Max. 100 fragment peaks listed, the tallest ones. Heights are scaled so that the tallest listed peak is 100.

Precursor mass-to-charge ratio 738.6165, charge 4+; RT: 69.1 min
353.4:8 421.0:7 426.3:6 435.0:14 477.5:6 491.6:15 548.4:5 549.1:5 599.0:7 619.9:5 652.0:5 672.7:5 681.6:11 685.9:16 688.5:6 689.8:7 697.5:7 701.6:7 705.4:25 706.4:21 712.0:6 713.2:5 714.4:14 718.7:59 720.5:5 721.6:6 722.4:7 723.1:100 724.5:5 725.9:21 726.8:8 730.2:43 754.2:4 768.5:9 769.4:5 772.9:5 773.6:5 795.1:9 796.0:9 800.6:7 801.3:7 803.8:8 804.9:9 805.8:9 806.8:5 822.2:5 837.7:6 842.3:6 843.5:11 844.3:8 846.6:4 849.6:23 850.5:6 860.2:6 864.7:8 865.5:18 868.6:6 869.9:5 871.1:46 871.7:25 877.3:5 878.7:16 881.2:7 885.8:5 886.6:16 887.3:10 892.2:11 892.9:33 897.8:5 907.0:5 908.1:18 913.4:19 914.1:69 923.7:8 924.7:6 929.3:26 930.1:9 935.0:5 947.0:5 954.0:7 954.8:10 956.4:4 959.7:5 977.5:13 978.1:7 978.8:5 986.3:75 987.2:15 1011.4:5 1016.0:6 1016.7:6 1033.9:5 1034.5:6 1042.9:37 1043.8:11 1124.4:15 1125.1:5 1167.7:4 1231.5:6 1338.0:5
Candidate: NVKPEHYLNTM(ox)DFLQAIRETQEKM [0.98]
PTMs: oxidation on M11; Calculated monoisotopic mass: 2950.4317 Da; Matched intensity: 28%; Cleavages seen: 12 of 23; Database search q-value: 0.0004; Precursor neutral mass: 2950.437 Da
Explained peaks: 1034.5 = y8; 804.9 = y13^2+; 878.7 = y14^2+; 929.3 = y15^2+; 986.3 = y16^2+; 1042.9 = y17^2+; 1124.4 = y18^2+; 871.1 = y21^3+; 705.4 = b6; 353.4 = b6^2+; 435.0 = b7^2+; 491.6 = b8^2+; 730.2 = b12^2+; 803.8 = b13^2+; 1016.0 = b17^2+; 892.2 = b22^3+

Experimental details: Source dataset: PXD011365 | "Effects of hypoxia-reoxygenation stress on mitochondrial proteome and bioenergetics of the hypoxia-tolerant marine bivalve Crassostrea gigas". The sample material stems from Magallana gigas. Experimental condition: material: gill mitochondria. Digestion enzyme: trypsin. The peptide ions were fragmented by CID. Fragments were measured at unit resolution, so match them within 0.5 m/z.